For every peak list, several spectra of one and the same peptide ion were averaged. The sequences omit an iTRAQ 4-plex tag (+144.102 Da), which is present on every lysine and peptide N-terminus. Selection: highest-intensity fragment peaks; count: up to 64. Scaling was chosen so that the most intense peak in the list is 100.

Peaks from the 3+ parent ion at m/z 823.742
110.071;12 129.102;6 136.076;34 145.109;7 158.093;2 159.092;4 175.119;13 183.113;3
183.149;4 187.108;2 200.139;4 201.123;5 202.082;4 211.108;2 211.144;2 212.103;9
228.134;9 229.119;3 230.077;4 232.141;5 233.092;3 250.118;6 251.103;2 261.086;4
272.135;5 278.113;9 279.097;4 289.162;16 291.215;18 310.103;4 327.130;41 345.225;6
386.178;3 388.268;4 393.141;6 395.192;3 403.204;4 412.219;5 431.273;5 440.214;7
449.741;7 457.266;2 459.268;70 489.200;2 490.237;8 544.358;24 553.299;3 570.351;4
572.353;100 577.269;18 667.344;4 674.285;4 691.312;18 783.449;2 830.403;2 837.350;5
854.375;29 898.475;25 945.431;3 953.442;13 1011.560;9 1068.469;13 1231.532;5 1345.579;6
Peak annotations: {"175.119": "y1 +R", "289.162": "y2 +N", "403.204": "y3 +N", "490.237": "y4 +S", "577.269": "y5 +S", "691.312": "y6 +N", "854.375": "y7 +Y", "953.442": "y8 +V", "1068.469": "y9 +D", "1231.532": "y10 +Y", "1345.579": "y11 +N", "232.141": "b1 +S", "345.225": "b2 +L", "459.268": "b3 +N", "572.353": "b4 +I", "783.449": "b6 +PN", "898.475": "b7 +D", "1011.560": "b8 +I", "158.093": "y1-NH3", "272.135": "y2-NH3", "386.178": "y3-NH3", "674.285": "y6-NH3", "837.350": "y7-NH3", "431.273": "a3", "544.358": "a4", "183.149": "internal IP-CO", "200.139": "internal LN-CO", "201.123": "internal DI-CO", "202.082": "internal NS", "211.144": "internal IP", "212.103": "internal PN", "228.134": "internal LN", "229.119": "internal DI", "230.077": "internal ND", "250.118": "internal NY-CO", "251.103": "internal YD-CO", "278.113": "internal NY", "279.097": "internal YD", "327.130": "internal PND", "393.141": "internal NYD", "440.214": "internal IPND", "553.299": "internal PNDIL", "667.344": "internal PNDILN", "136.076": "imm. Y", "145.109": "tag ion"}
Best hit: SLNIPNDILNYDVYNSSNNR
Conf.: 99%
Molecular formula: C103[13C]3H165N30[15N]O37; Intensity explained: 86%; Bonds covered: 18 of 19; Taxon: Plasmodium falciparum

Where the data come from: The sample analysed here came from Plasmodium falciparum. Peptides were fragmented with HCD.